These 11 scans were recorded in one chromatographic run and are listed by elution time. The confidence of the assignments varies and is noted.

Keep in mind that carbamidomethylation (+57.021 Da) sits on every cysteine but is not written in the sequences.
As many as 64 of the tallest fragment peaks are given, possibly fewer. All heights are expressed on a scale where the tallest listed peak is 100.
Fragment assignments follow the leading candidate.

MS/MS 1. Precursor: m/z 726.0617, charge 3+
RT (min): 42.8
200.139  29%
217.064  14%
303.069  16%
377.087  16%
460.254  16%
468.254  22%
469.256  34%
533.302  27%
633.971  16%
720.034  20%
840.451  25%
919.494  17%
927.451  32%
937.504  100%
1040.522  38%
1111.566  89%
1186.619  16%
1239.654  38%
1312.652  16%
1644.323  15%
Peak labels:
mz,ion
200.14,int(AK)
460.25,y(9)-18^2
468.25,y(4)
469.26,y(9)^2
533.30,y(10)^2
840.45,y(8)
919.49,y(9)-18
927.45,b(8)
937.50,y(9)
1040.52,b(9)
1111.57,b(10)
1239.65,b(11)
Candidates, best first: {"EDIQ(deam)RGQVLAKPGTITPHSK": 0.45, "EDIQRGQ(deam)VLAKPGTITPHSK": 0.40}

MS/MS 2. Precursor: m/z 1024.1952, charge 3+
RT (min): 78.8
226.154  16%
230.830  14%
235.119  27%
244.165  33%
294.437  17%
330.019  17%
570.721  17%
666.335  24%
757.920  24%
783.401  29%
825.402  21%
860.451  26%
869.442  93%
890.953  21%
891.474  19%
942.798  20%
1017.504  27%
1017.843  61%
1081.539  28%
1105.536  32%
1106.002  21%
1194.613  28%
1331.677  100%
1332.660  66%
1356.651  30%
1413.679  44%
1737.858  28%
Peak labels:
mz,ion
226.15,y(2)-18
235.12,int(HP)
244.17,y(2)
666.34,b(11)^2
783.40,b(13)^2
825.40,b(14)-17^2
860.45,y(15)-18^2
869.44,y(15)^2
1017.50,p-18^3
1017.84,p-17^3
1081.54,b(9)
1105.54,b(19)^2
1194.61,b(10)
1331.68,b(11)
1737.86,y(15)
Candidates, best first: {"IREFGVYSELHPHTLTAEEIKEMNPK as its M+2 isotope": 0.60}

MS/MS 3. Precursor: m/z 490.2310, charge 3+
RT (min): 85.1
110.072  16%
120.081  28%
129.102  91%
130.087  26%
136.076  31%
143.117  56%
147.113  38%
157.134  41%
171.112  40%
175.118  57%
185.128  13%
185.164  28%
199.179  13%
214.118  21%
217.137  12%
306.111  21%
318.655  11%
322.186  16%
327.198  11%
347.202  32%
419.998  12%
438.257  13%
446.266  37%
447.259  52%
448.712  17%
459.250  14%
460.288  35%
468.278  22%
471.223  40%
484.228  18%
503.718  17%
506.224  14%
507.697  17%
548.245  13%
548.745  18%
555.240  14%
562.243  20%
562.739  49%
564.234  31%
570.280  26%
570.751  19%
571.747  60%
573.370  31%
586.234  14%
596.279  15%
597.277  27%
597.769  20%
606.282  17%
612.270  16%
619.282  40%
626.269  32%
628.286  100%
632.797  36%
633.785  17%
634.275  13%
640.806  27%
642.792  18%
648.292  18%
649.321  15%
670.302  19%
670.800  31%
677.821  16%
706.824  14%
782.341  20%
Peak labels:
mz,ion
129.10,y(1)-18
130.09,y(1)-17
147.11,y(1)
214.12,b(3)
327.20,b(4)
448.71,y(8)^2
471.22,y(13)^3
484.23,p-18^3
506.22,y(9)^2
562.74,y(10)-18^2
571.75,y(10)^2
619.28,y(11)-18^2
628.29,y(11)^2
677.82,y(12)^2
Candidates, best first: {"GGVIMDVVNAEQAK with a calcium ion in place of two protons (+37.947 Da); the site is not settled": 0.40}

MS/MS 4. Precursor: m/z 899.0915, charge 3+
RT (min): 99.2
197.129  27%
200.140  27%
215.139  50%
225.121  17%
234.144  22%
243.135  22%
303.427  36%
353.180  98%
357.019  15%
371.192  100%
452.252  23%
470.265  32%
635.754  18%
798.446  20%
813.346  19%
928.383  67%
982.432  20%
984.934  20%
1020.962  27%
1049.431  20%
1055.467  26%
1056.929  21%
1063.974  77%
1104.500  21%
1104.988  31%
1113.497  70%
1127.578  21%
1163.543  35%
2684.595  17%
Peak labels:
mz,ion
215.14,a(2)
225.12,b(2)-18
234.14,y(2)
243.14,b(2)
353.18,b(3)-18
371.19,b(3)
452.25,b(4)-18
470.27,b(4)
798.45,y(8)
928.38,y(17)^2
984.93,y(18)^2
1055.47,y(20)-17^2
1063.97,y(20)^2
1104.50,y(21)-18^2
1104.99,y(21)-17^2
1113.50,y(21)^2
1127.58,y(11)
Candidates, best first: {"EIQVVSALPDDFTDNSQGSAIHVSK with a potassium ion in place of a proton (+37.956 Da); the site is not settled": 0.40}

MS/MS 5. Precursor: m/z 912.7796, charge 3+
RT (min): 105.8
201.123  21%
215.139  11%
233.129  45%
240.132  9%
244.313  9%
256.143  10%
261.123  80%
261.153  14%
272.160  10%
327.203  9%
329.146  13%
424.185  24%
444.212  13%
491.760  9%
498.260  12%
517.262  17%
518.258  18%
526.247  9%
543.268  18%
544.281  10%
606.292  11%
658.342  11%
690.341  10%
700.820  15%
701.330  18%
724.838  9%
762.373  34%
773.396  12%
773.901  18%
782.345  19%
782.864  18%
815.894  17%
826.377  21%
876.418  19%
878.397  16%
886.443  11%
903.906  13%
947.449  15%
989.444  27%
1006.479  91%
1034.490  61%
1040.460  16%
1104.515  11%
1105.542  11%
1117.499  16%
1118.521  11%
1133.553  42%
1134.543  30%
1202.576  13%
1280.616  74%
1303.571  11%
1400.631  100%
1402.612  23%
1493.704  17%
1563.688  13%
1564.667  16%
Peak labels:
mz,ion
201.12,b(2)
256.14,b(5)-18^2
261.15,y(2)
272.16,b(3)
518.26,y(4)
544.28,y(9)-18^2
658.34,b(6)
815.89,b(14)^2
886.44,b(8)
989.44,y(8)-17
1006.48,y(8)
1105.54,y(9)
1493.70,b(13)
Candidates, best first: {"SLAEKEIDANFFQHVPYLDQENK as its M+1 isotope": 0.80, "SLAEKEIDAN(deam)FFQHVPYLDQENK": 0.05}

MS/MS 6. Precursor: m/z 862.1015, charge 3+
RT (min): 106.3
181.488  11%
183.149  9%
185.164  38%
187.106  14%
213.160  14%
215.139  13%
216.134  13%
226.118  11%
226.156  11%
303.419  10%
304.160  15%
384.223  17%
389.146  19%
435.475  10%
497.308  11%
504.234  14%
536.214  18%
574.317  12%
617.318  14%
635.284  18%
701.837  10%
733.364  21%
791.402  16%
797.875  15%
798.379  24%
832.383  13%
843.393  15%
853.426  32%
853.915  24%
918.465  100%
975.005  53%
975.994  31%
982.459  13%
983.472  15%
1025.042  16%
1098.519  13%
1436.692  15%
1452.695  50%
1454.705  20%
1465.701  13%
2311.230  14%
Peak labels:
mz,ion
384.22,int(PASK)
389.15,b(4)
536.21,b(5)
635.28,b(6)
918.47,y(16)^2
975.01,y(17)^2
1098.52,y(9)
1452.70,y(12)
Candidates, best first: {"AAMDFVLPASKPKEDQSLGEFFR as its M+1 isotope": 0.90}
Modifications: none | Theoretical neutral mass: 2582.2839 Da

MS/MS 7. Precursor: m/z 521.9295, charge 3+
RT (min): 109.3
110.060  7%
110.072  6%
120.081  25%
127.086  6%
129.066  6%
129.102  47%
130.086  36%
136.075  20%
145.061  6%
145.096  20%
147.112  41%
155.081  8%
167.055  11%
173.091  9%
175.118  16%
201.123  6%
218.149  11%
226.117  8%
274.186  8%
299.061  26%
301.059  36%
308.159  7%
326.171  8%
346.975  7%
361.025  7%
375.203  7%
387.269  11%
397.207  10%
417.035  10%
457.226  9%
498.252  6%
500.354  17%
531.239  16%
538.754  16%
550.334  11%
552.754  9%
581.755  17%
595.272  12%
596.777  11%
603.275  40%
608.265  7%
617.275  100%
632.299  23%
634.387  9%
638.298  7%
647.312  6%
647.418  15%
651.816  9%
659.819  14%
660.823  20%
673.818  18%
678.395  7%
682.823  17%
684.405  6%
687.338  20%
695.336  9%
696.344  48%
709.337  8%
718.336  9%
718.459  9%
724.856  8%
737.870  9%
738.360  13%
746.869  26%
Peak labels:
mz,ion
129.10,y(1)-18
130.09,y(1)-17
136.08,imm Y
145.10,a(2)
147.11,y(1)
155.08,b(2)-18
173.09,b(2)
201.12,y(2)-17
218.15,y(2)
226.12,b(3)-18
651.82,y(11)-18^2
660.82,y(11)^2
687.34,y(12)-18^2
696.34,y(12)^2
737.87,y(13)-18^2
738.36,y(13)-17^2
746.87,y(13)^2
Candidates, best first: {"ATALYAQAIYELAK with a calcium ion in place of two protons (+37.947 Da); the site is not settled": 0.40}

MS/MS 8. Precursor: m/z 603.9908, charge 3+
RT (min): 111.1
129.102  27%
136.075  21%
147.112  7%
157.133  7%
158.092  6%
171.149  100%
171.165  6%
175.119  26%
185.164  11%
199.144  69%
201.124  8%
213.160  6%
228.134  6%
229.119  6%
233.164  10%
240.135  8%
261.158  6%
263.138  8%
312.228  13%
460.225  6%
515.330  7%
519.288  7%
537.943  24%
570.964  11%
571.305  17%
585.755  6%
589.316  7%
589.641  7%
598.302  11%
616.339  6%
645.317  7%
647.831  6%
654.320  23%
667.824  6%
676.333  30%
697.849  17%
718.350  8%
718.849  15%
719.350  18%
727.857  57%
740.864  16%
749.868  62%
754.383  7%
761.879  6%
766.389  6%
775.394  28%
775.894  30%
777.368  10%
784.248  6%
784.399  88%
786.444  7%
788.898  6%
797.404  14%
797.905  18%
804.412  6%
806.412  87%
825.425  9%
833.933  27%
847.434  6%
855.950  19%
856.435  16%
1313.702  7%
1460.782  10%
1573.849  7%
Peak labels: none
Candidates, best first: unassigned

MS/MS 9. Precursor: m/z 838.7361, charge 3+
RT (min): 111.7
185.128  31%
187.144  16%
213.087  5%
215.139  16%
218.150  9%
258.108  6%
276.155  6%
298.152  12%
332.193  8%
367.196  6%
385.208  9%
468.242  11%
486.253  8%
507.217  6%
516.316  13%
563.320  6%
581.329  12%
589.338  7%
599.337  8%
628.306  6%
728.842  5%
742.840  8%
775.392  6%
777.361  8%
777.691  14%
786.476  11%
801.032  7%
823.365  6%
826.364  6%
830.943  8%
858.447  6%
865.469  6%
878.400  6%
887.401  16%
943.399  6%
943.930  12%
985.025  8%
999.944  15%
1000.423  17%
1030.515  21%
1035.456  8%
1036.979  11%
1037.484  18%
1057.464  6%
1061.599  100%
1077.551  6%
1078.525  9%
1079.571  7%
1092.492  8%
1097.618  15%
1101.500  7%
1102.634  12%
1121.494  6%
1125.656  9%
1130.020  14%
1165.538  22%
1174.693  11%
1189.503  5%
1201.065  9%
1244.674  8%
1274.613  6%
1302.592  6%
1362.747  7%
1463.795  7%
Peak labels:
mz,ion
185.13,b(2)
218.15,y(2)
258.11,int(AGE)
332.19,y(3)
516.32,y(5)
628.31,b(6)
775.39,y(8)
777.36,y(23)^3
777.69,y(23)^3 M+1
823.37,y(16)^2
878.40,y(18)-18^2
887.40,y(18)^2
943.93,y(19)^2
1030.52,y(11)
1036.98,y(20)^2
1037.48,y(20)^2 M+1
1092.49,y(21)-18^2
1101.50,y(21)^2
1121.49,y(22)-17^2
1130.02,y(22)^2
1165.54,y(23)^2
1201.07,y(24)^2
Candidates, best first: {"LAAGEWIGAYALTEPSAGSDALNAK, carrying a potassium ion in place of a proton (+37.956 Da) at an undetermined site": 0.90}

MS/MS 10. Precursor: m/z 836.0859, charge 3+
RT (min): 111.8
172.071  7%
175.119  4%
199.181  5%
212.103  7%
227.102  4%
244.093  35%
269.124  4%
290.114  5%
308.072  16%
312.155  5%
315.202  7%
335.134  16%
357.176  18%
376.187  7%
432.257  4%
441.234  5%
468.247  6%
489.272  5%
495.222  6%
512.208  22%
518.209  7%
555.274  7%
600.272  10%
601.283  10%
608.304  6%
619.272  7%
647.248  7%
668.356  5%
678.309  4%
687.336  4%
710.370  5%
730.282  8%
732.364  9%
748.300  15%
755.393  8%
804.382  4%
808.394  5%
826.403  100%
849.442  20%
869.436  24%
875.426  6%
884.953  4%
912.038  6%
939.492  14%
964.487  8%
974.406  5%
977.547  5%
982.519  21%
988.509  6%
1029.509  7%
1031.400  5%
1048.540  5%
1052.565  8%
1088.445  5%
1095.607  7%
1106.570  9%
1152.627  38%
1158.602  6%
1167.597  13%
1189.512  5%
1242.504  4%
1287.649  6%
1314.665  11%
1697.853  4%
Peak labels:
mz,ion
172.07,b(2)
335.13,b(3)
432.26,y(3)
804.38,y(7)
849.44,y(16)^2
875.43,y(8)
884.95,y(17)^2
988.51,y(9)
1029.51,y(20)^2
1158.60,y(11)
1167.60,y(22)^2
1287.65,y(12)
1697.85,y(16)
Candidates, best first: {"GNYIMGTAPVDVEGLLAEAGDERK as its M+1 isotope": 0.90}
Modifications: none | Theoretical neutral mass: 2504.2217 Da

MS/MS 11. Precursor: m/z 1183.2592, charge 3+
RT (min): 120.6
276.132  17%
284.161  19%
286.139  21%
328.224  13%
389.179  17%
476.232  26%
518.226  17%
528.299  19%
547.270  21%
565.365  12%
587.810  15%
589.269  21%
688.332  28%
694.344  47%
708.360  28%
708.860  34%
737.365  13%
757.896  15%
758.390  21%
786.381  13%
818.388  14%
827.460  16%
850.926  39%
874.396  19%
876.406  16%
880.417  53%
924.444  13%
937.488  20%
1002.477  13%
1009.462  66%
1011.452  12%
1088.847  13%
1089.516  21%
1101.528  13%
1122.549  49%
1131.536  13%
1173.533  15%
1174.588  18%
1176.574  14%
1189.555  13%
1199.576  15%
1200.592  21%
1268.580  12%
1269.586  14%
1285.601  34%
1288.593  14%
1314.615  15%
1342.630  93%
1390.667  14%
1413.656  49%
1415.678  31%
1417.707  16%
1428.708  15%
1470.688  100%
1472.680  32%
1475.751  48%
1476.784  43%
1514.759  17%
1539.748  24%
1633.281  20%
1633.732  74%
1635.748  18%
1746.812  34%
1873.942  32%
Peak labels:
mz,ion
286.14,int(VGE)
328.22,b(3)
389.18,int(PYQ)
476.23,y(4)
518.23,int(PYQE)
528.30,b(5)
547.27,y(5)
688.33,int(PYQEAV)
694.34,y(6)
708.36,b(13)^2
708.86,b(13)^2 M+1
757.90,b(14)^2
758.39,b(14)^2 M+1
827.46,b(8)
850.93,b(16)^2
880.42,y(7)
1009.46,y(8)
1101.53,y(20)^2
1122.55,y(9)
1176.57,p-18^3
1268.58,y(10)-17
1269.59,y(10)-17 M+1
1285.60,y(10)
1342.63,y(11)
1413.66,y(12)
1415.68,y(25)-17^2
1417.71,b(26)-18^2
1470.69,y(13)
1514.76,b(14)
1633.73,y(14)
1746.81,y(15)
Candidates, best first: {"LITAENGKPYQEAVGEVLYGAGYIEWFAEEAK as its M+2 isotope": 0.99}
Modifications: none | Theoretical neutral mass: 3544.7402 Da

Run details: Sampled organism(s): Bacillus atrophaeus ATCC 9372. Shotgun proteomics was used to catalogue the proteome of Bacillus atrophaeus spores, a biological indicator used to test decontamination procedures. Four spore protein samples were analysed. The protein sample was treated with trypsin for digestion. Analysis was carried out on Q Exactive HF.